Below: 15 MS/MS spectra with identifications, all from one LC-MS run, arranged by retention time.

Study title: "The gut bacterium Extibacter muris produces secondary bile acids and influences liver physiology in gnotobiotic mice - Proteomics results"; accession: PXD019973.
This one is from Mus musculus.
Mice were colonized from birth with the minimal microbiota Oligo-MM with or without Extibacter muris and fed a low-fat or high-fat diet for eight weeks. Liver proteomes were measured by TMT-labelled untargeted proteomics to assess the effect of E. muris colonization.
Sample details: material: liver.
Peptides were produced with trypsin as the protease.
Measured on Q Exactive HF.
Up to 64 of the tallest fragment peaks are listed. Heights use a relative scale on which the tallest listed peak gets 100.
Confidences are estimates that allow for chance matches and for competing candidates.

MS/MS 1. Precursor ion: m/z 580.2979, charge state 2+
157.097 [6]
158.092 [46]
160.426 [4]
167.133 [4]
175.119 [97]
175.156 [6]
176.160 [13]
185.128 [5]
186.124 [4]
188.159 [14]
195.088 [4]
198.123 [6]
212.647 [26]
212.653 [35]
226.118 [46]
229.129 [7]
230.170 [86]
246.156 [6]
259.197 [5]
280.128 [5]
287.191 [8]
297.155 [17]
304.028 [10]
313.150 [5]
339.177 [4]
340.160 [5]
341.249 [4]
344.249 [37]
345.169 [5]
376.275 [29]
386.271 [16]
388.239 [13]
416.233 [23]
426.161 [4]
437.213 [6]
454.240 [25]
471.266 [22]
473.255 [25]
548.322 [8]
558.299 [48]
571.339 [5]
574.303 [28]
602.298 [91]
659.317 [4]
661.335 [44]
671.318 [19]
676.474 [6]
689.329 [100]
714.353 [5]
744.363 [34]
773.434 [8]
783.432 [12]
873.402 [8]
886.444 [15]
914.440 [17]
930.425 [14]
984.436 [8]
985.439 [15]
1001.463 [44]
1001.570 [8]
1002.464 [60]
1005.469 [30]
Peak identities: 158.092 -> y1-NH3, 175.119 -> y1, 198.123 -> internal-PQ-CO, 226.118 -> internal-PQ, 229.129 -> y2-NH3, 230.170 -> tag ion, 246.156 -> y2, 259.197 -> a1, 287.191 -> b1, 297.155 -> internal-PQA, 313.150 -> internal-SPQ, 388.239 -> a2, 416.233 -> b2, 454.240 -> y4-NH3, 471.266 -> y4, 473.255 -> b3, 558.299 -> y5, 574.303 -> a4, 602.298 -> b4, 661.335 -> a5, 671.318 -> b5-H2O, 689.329 -> b5, 744.363 -> y7, 873.402 -> y8, 886.444 -> a7, 914.440 -> b7
ID: [TMT6plex]-GEGESPQAR
Certainty: confident, 99%
Competing matches: n/a

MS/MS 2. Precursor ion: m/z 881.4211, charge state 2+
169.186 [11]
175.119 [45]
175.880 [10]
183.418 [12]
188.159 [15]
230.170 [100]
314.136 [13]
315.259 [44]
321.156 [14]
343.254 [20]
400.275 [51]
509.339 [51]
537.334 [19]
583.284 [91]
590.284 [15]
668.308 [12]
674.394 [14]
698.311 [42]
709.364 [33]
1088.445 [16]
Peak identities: 175.119 -> y1, 230.170 -> tag ion, 315.259 -> a1, 321.156 -> y2-NH3, 343.254 -> b1, 400.275 -> b2, 509.339 -> a3, 537.334 -> b3, 583.284 -> y5, 590.284 -> b9²⁺, 668.308 -> b11-H2O²⁺, 674.394 -> b4, 698.311 -> y6, 1088.445 -> y10
ID: [TMT6plex]-IGHHSTSDDSSAYR
Certainty: confident, 99%
Competing matches: n/a

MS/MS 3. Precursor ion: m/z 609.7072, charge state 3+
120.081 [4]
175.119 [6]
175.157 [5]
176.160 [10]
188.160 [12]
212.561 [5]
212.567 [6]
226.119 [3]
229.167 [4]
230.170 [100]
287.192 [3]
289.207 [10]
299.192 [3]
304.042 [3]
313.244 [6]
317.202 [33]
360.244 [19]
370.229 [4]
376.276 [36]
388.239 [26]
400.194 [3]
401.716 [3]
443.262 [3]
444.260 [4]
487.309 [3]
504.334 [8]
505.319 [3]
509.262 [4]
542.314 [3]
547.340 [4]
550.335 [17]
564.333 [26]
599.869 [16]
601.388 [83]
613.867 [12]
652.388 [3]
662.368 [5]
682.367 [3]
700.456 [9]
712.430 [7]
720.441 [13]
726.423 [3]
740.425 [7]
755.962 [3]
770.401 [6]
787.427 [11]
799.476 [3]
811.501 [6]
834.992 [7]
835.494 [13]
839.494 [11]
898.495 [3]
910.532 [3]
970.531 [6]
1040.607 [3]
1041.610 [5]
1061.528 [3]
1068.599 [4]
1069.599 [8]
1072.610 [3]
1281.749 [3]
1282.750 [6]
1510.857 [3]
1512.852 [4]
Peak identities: 226.119 -> internal-PQ, 230.170 -> tag ion, 289.207 -> a1, 317.202 -> b1, 360.244 -> a2, 370.229 -> b2-H2O, 376.276 -> y1, 388.239 -> b2, 487.309 -> y2-NH3, 504.334 -> y2, 542.314 -> b4, 564.333 -> b8²⁺, 601.388 -> y3, 613.867 -> b9²⁺, 700.456 -> y4, 720.441 -> y10²⁺, 726.423 -> b11²⁺, 740.425 -> internal-PGGGNK[TMT6plex], 755.962 -> y11²⁺, 770.401 -> b7
ID: [TMT6plex]-SAPGGGNK[TMT6plex]VPQK[TMT6plex]
Certainty: confident, 99%
Competing matches: n/a

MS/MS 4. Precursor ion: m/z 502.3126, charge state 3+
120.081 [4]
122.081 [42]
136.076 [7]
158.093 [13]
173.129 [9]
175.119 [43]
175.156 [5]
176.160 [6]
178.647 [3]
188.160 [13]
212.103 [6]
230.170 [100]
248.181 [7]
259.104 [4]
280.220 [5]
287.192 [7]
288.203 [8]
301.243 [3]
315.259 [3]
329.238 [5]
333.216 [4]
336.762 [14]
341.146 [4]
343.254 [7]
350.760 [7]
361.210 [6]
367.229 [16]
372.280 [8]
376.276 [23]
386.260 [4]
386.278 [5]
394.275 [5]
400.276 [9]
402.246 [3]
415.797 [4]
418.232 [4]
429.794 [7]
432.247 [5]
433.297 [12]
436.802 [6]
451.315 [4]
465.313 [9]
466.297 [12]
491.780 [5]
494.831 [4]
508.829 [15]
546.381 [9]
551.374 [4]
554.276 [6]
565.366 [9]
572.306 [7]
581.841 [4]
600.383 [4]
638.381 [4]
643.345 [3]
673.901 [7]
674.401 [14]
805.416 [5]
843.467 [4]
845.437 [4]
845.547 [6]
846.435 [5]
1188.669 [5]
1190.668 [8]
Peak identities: 158.093 -> y1-NH3, 175.119 -> y1, 230.170 -> tag ion, 315.259 -> a1, 343.254 -> b1, 350.760 -> b2²⁺, 394.275 -> b3²⁺, 429.794 -> b4²⁺, 465.313 -> b5²⁺, 508.829 -> b6²⁺, 565.366 -> b7²⁺, 581.841 -> y9²⁺, 805.416 -> y8
ID: [TMT6plex]-LK[TMT6plex]SAASLNSR
Certainty: confident, 99%
Competing matches: n/a

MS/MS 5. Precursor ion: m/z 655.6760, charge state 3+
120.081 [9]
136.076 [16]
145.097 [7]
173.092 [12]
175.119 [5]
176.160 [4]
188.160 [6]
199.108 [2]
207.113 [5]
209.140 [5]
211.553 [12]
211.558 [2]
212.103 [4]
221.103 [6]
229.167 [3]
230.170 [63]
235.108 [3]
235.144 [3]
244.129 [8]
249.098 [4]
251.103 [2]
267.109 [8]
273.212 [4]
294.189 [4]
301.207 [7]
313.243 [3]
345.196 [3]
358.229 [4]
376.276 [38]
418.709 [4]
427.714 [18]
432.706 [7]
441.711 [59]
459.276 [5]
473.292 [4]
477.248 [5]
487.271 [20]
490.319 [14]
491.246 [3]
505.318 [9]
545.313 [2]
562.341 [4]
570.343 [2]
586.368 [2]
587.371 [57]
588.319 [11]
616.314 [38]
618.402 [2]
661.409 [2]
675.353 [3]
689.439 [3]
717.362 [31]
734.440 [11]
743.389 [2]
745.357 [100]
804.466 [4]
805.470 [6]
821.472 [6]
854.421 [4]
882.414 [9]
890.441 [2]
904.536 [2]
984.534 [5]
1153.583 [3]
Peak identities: 120.081 -> imm F, 136.076 -> imm Y, 207.113 -> internal-SF-CO, 212.103 -> internal-PN, 230.170 -> tag ion, 235.108 -> internal-SF, 249.098 -> internal-EH-H2O, 251.103 -> internal-YS, 267.109 -> internal-EH, 273.212 -> a1, 294.189 -> y3²⁺, 301.207 -> b1, 358.229 -> b2, 376.276 -> y1, 432.706 -> b6-H2O²⁺, 441.711 -> b6²⁺, 459.276 -> a3, 473.292 -> y2-NH3, 487.271 -> b3, 490.319 -> y2, 491.246 -> b7²⁺, 570.343 -> y3-NH3, 587.371 -> y3, 588.319 -> a4, 616.314 -> b4, 675.353 -> y9²⁺, 717.362 -> a5, 734.440 -> y4, 745.357 -> b5, 821.472 -> y5, 854.421 -> a6, 882.414 -> b6, 984.534 -> y6
ID: [TMT6plex]-AGEEEHVYSFPNK[TMT6plex]
Certainty: confident, 99%
Competing matches: n/a

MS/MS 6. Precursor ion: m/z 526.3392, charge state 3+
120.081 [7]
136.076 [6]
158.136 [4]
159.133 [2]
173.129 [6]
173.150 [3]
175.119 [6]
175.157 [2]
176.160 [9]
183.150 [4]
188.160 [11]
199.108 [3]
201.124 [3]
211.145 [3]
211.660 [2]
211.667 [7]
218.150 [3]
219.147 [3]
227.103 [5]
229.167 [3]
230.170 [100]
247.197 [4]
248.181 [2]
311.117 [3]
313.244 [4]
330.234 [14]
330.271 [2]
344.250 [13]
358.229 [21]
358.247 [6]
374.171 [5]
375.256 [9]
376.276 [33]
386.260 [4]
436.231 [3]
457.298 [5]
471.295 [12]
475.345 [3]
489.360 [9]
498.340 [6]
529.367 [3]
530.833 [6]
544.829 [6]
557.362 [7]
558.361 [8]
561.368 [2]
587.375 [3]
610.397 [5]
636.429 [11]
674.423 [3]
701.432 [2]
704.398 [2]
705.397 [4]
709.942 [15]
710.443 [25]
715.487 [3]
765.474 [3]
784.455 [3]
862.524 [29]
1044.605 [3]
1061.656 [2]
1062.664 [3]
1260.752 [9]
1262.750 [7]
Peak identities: 120.081 -> imm F, 230.170 -> tag ion, 330.234 -> a1, 358.229 -> b1, 358.247 -> b2²⁺, 374.171 -> internal-PEF, 376.276 -> y1, 471.295 -> b4²⁺, 489.360 -> y2, 544.829 -> b5²⁺, 610.397 -> y6²⁺, 636.429 -> y3, 715.487 -> b2, 765.474 -> y4, 862.524 -> y5
ID: [TMT6plex]-QK[TMT6plex]PEFLK[TMT6plex]
Certainty: confident, 99%
Competing matches: n/a

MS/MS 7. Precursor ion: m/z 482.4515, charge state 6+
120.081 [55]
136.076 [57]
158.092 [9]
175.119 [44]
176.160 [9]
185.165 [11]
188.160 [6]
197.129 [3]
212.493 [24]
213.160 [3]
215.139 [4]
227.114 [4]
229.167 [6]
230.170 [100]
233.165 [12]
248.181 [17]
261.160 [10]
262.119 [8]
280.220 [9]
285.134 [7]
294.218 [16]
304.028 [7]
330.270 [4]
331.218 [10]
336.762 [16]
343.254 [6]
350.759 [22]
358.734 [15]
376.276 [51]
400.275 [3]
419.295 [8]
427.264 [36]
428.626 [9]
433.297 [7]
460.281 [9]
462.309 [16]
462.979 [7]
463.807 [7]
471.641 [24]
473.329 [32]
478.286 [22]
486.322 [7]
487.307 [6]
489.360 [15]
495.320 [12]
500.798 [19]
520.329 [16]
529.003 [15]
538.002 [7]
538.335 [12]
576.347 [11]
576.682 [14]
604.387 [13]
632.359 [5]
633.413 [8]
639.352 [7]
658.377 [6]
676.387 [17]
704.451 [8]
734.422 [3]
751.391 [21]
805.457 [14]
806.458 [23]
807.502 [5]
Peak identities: 120.081 -> imm F, 136.076 -> imm Y, 230.170 -> tag ion, 285.134 -> internal-FH, 294.218 -> b1²⁺, 350.759 -> b2²⁺, 358.734 -> y4²⁺, 376.276 -> y1, 427.264 -> y5²⁺, 428.626 -> b5³⁺, 463.807 -> b4²⁺, 471.641 -> b6³⁺, 473.329 -> y2, 487.307 -> internal-EK[TMT6plex], 495.320 -> b7³⁺, 500.798 -> y6²⁺, 538.335 -> b8³⁺, 576.347 -> b9³⁺, 576.682 -> b9³⁺ 13C, 639.352 -> y8²⁺, 806.458 -> b14³⁺
ID: [TMT6plex]-K[TMT6plex]LPEK[TMT6plex]EAENYFHSRPK[TMT6plex]
Certainty: confident, 99%
Competing matches: n/a

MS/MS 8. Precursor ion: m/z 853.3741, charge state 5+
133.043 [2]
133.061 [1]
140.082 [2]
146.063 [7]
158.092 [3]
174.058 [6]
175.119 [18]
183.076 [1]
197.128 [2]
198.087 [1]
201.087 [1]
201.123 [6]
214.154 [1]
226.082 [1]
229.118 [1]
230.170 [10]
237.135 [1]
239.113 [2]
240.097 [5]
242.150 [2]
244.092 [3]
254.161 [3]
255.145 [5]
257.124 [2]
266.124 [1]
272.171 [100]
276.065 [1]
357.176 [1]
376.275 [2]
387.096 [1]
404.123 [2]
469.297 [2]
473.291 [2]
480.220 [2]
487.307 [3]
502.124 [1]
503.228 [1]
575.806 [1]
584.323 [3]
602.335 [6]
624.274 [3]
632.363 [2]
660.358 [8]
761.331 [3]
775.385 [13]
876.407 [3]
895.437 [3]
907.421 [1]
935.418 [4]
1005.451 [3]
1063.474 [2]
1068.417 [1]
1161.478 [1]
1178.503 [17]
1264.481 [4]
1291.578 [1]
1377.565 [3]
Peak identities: 133.043 -> imm C(cam), 146.063 -> a1, 158.092 -> y1-NH3, 174.058 -> b1, 175.119 -> y1, 201.123 -> internal-LS, 214.154 -> internal-IQ-CO, 229.118 -> internal-DI, 230.170 -> tag ion, 237.135 -> internal-HV, 242.150 -> internal-IQ, 244.092 -> internal-QD, 254.161 -> y2-H2O, 255.145 -> y2-NH3, 257.124 -> internal-QQ, 266.124 -> internal-HQ, 272.171 -> y2, 276.065 -> internal-DC[Carbamidomethyl], 357.176 -> internal-QDI, 404.123 -> internal-DC[Carbamidomethyl]Q, 469.297 -> internal-EK[TMT6plex]-H2O, 473.291 -> internal-K[TMT6plex]D, 480.220 -> internal-HVQD, 487.307 -> internal-EK[TMT6plex], 584.323 -> internal-EK[TMT6plex]D-H2O, 602.335 -> internal-EK[TMT6plex]D, 632.363 -> a3, 660.358 -> b3, 775.385 -> b4, 895.437 -> y8, 907.421 -> a5, 935.418 -> b5, 1063.474 -> b6, 1161.478 -> b7-NH3, 1178.503 -> b7, 1291.578 -> b8
ID: [Acetyl]-MEK[TMT6plex]DC[Carbamidomethyl]QDIQQLDSEENDHQLSGDDEHGSHVQDPR
Certainty: probable, 90%
Competing matches: n/a

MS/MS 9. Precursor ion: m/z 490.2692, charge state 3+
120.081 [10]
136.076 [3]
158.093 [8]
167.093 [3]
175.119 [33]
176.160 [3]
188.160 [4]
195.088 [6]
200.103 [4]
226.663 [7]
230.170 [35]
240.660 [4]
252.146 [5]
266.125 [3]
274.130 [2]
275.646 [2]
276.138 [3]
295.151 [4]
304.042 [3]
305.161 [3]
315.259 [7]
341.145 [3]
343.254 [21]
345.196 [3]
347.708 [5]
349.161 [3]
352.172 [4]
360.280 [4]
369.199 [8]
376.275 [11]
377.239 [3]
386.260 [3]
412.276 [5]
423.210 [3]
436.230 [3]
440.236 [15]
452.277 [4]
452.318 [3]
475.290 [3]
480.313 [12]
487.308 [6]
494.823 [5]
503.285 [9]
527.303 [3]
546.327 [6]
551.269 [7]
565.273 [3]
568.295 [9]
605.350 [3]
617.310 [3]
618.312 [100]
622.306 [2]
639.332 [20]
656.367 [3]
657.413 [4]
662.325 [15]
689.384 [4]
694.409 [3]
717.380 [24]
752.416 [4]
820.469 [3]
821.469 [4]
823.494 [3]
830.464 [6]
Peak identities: 158.093 -> y1-NH3, 167.093 -> internal-GH-CO, 175.119 -> y1, 195.088 -> internal-GH, 200.103 -> internal-AQ, 230.170 -> tag ion, 266.125 -> internal-AGH, 276.138 -> y5-NH3²⁺, 295.151 -> y2-NH3, 315.259 -> a1, 343.254 -> b1, 352.172 -> y3-NH3, 369.199 -> y3, 423.210 -> y4-NH3, 440.236 -> y4, 475.290 -> a2, 503.285 -> b2, 551.269 -> y5-NH3, 568.295 -> y5, 618.312 -> b3, 622.306 -> y6-NH3, 639.332 -> y6, 689.384 -> a4, 717.380 -> b4, 752.416 -> y7, 830.464 -> b5
ID: [TMT6plex]-LC[Carbamidomethyl]DVLAQAGHR
Certainty: confident, 99%
Competing matches: n/a

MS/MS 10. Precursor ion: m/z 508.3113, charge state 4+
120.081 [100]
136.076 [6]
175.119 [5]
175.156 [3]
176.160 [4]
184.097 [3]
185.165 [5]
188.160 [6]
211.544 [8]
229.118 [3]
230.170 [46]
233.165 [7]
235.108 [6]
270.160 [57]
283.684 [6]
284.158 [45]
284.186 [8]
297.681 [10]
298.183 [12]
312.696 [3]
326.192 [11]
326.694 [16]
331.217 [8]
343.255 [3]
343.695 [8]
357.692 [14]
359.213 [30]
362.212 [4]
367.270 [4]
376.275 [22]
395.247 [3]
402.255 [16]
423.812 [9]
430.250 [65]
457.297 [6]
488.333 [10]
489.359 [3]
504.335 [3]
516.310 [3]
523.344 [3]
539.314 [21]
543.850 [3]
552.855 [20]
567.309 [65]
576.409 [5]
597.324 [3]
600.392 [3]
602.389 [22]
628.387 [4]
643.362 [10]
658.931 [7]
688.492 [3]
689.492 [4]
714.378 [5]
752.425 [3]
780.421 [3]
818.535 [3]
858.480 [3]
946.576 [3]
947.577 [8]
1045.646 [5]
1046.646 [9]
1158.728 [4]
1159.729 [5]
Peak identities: 120.081 -> imm F, 229.118 -> internal-VE, 230.170 -> tag ion, 284.158 -> b3²⁺, 331.217 -> a1, 357.692 -> b4²⁺, 359.213 -> b1, 367.270 -> y2²⁺, 376.275 -> y1, 402.255 -> a2, 423.812 -> y3²⁺, 430.250 -> b2, 488.333 -> y4²⁺, 539.314 -> a3, 543.850 -> y5-H2O²⁺, 552.855 -> y5²⁺, 567.309 -> b3, 600.392 -> internal-ELK[TMT6plex], 602.389 -> y6²⁺, 658.931 -> y7²⁺, 714.378 -> b4
ID: [TMT6plex]-EAHFLVEELK[TMT6plex]K[TMT6plex]
Certainty: confident, 99%
Competing matches: n/a

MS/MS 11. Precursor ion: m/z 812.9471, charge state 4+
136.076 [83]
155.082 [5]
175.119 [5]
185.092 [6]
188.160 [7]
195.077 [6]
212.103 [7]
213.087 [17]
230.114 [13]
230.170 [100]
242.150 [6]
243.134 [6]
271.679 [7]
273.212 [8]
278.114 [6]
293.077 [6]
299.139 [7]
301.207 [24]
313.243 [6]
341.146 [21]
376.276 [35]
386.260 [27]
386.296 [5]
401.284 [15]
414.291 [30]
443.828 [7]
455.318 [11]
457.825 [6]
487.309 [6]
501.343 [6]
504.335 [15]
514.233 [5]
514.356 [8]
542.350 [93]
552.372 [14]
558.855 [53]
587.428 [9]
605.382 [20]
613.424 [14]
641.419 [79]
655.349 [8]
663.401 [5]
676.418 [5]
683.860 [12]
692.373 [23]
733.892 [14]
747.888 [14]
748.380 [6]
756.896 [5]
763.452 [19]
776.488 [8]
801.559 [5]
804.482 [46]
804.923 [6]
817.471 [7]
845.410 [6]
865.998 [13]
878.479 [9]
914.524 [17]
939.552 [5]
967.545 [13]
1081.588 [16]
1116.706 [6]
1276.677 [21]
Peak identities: 136.076 -> imm Y, 155.082 -> internal-PG, 185.092 -> internal-PD-CO, 212.103 -> internal-NP, 213.087 -> internal-PD, 230.114 -> internal-TQ, 230.170 -> tag ion, 242.150 -> internal-IQ, 273.212 -> a1, 278.114 -> internal-YN, 301.207 -> b1, 341.146 -> internal-PDQ, 376.276 -> y1, 386.296 -> a2, 414.291 -> b2, 455.318 -> internal-PK[TMT6plex], 487.309 -> y2-NH3, 504.335 -> y2, 514.233 -> internal-PGMID, 514.356 -> a3, 542.350 -> b3, 552.372 -> internal-PPK[TMT6plex], 605.382 -> y3, 613.424 -> a4, 641.419 -> b4, 676.418 -> y4, 763.452 -> y5, 776.488 -> a5, 804.482 -> b5, 817.471 -> y11²⁺, 865.998 -> y12²⁺, 878.479 -> y6, 914.524 -> y13²⁺, 939.552 -> a6, 967.545 -> b6, 1081.588 -> b7, 1276.677 -> y10
ID: [TMT6plex]-AIQVYYNPDQPPK[TMT6plex]PGMIDSATQK[TMT6plex]
Certainty: confident, 99%
Competing matches: n/a

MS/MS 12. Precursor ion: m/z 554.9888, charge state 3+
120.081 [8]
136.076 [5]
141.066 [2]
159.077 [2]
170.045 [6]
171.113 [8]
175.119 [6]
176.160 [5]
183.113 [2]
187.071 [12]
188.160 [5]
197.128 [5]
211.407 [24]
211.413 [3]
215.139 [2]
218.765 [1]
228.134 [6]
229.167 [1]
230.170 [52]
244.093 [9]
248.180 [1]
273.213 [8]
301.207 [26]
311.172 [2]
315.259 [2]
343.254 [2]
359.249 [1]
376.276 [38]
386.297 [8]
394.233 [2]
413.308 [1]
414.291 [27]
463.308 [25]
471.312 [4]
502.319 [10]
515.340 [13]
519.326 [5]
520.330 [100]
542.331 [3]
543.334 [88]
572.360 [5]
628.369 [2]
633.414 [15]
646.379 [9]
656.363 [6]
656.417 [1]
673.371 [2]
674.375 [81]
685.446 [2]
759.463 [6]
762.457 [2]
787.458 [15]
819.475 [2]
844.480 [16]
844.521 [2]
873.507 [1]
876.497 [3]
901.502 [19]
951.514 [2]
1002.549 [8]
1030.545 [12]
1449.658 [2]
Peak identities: 159.077 -> internal-GE-CO, 171.113 -> internal-LG, 187.071 -> internal-GE, 228.134 -> internal-LGG, 230.170 -> tag ion, 244.093 -> internal-GGE, 273.213 -> a1, 301.207 -> b1, 359.249 -> y1-NH3, 376.276 -> y1, 386.297 -> a2, 414.291 -> b2, 463.308 -> y2, 502.319 -> y3-H2O, 515.340 -> a3, 520.330 -> y3, 543.334 -> b3, 633.414 -> y4, 646.379 -> a4, 656.363 -> b4-H2O, 673.371 -> y11-NH3²⁺, 674.375 -> b4, 759.463 -> a5, 762.457 -> y5, 787.458 -> b5, 819.475 -> y6, 844.480 -> b6, 873.507 -> a7, 876.497 -> y7, 901.502 -> b7, 1002.549 -> a8, 1030.545 -> b8
ID: [TMT6plex]-AIEMLGGELGSK[TMT6plex]
Certainty: confident, 99%
Competing matches: n/a

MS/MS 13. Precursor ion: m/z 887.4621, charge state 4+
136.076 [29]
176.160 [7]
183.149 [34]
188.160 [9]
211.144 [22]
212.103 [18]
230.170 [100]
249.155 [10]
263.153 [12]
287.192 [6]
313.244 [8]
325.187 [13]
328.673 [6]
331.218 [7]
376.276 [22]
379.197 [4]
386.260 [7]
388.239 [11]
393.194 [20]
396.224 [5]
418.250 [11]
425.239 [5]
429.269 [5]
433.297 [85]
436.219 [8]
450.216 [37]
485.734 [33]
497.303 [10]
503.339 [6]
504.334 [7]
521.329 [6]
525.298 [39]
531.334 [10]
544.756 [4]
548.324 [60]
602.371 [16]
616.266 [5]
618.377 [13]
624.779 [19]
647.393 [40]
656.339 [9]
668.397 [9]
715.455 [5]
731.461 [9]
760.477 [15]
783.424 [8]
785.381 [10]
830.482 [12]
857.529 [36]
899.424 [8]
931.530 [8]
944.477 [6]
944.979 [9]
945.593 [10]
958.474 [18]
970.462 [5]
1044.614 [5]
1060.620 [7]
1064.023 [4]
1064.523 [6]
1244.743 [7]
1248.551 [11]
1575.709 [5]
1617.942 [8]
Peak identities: 136.076 -> imm Y, 183.149 -> internal-PL-CO, 211.144 -> internal-PL, 212.103 -> internal-PN, 230.170 -> tag ion, 263.153 -> b3²⁺, 287.192 -> b1, 325.187 -> internal-PNL, 328.673 -> b4²⁺, 376.276 -> y1, 388.239 -> b2, 393.194 -> b5²⁺, 396.224 -> internal-PNLA, 425.239 -> internal-PLVD, 429.269 -> y6²⁺, 433.297 -> y2, 450.216 -> b6²⁺, 485.734 -> b7²⁺, 497.303 -> a3, 521.329 -> internal-YK[TMT6plex], 525.298 -> b3, 548.324 -> y3, 616.266 -> b9-NH3²⁺, 618.377 -> internal-YK[TMT6plex]P, 624.779 -> b9²⁺, 647.393 -> y4, 656.339 -> b4, 668.397 -> internal-FYK[TMT6plex], 760.477 -> y5, 783.424 -> internal-DFYK[TMT6plex], 785.381 -> b5, 857.529 -> y6, 899.424 -> b6, 958.474 -> b12²⁺, 970.462 -> b7, 1064.023 -> b14²⁺, 1064.523 -> b14²⁺ 13C, 1248.551 -> b9
ID: [TMT6plex]-GTHMENAYDFYK[TMT6plex]PNLASEYPLVDGK[TMT6plex]
Certainty: confident, 99%
Competing matches: n/a

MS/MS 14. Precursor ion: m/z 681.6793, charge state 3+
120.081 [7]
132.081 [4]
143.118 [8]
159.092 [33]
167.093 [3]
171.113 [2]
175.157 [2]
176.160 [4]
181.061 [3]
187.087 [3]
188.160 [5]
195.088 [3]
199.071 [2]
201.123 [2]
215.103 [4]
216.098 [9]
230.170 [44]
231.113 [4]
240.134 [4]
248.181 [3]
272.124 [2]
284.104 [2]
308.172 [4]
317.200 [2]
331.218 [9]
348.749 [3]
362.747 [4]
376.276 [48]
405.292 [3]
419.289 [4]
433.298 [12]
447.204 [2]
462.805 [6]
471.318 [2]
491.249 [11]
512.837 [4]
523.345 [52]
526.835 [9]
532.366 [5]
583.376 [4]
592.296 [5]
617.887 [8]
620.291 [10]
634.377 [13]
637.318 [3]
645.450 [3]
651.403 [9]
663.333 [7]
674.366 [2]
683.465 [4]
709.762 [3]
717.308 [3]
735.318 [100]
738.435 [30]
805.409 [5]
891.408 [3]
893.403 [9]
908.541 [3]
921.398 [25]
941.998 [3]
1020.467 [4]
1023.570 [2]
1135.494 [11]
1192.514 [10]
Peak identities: 120.081 -> imm F, 143.118 -> internal-GI-CO, 159.092 -> imm W, 171.113 -> internal-GI, 201.123 -> internal-IS, 215.103 -> internal-VD, 216.098 -> internal-SQ, 230.170 -> tag ion, 272.124 -> internal-VDG, 331.218 -> b1, 376.276 -> y1, 491.249 -> b2, 523.345 -> y2, 592.296 -> a3, 620.291 -> b3, 634.377 -> y3-NH3, 651.403 -> y3, 717.308 -> b4-H2O, 735.318 -> b4, 738.435 -> y4, 893.403 -> a5, 908.541 -> y6, 921.398 -> b5, 1020.467 -> b6, 1023.570 -> y7, 1135.494 -> b7, 1192.514 -> b8
ID: [TMT6plex]-TC[Carbamidomethyl]EDWVDGISQFK[TMT6plex]
Certainty: confident, 99%
Competing matches: n/a

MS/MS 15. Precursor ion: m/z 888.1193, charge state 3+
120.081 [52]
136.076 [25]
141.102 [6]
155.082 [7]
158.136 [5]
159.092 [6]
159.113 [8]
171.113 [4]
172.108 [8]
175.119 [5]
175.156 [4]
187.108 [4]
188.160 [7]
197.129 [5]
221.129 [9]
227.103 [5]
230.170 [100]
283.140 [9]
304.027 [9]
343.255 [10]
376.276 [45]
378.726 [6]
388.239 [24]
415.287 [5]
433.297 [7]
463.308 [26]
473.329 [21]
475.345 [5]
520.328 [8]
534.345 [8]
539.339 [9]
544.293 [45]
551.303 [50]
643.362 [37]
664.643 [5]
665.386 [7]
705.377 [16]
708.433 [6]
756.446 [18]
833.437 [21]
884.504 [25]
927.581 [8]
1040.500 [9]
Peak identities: 120.081 -> imm F, 230.170 -> tag ion, 376.276 -> y1, 463.308 -> y2, 534.345 -> y3, 544.293 -> b4, 643.362 -> b5, 665.386 -> y4, 756.446 -> b6, 884.504 -> b7
ID: [TMT6plex]-AGADVLQTFTFSATEDNMASK[TMT6plex]
Certainty: probable, 90%
Competing matches: n/a